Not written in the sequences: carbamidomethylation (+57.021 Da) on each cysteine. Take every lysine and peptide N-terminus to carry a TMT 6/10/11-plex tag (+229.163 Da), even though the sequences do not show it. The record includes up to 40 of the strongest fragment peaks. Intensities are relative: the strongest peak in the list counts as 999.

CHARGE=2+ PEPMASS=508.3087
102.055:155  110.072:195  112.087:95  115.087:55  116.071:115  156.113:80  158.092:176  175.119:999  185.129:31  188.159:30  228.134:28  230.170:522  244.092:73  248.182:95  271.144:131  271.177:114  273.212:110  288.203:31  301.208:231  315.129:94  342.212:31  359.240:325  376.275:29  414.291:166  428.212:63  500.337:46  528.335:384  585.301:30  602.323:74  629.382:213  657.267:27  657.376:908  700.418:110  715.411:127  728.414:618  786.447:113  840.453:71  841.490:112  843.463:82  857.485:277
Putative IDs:
1) ALQDAIR | 45%
2) ALQDALR | 45%
I/L variants: identical fragment masses.
Measured neutral mass: 1014.603 Da
Fragment ions, assuming the first: 175.119 y1; 657.376 b4; 728.414 b5; 230.170 whole tag; 359.240 y3; 301.208 b1; 629.382 a4; 158.092 y1-17; 414.291 b2; 715.411 y6; 271.177 y2-17; 273.212 a1; 700.418 a5; 112.087 immonium R-17; 315.129 internal QDA; 602.323 y5; 244.092 internal QD; 428.212 internal LQDA; 185.129 internal AI; 288.203 y2; 342.212 y3-17; 585.301 y5-17

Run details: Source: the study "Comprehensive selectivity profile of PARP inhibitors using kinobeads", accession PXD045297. Material from Homo sapiens was analysed. Sample details: material: lysate mix of HEK293, K-562, HepG2 cells and placenta; method: kinobeads pull-down, TMT labelled. Cleaved with trypsin.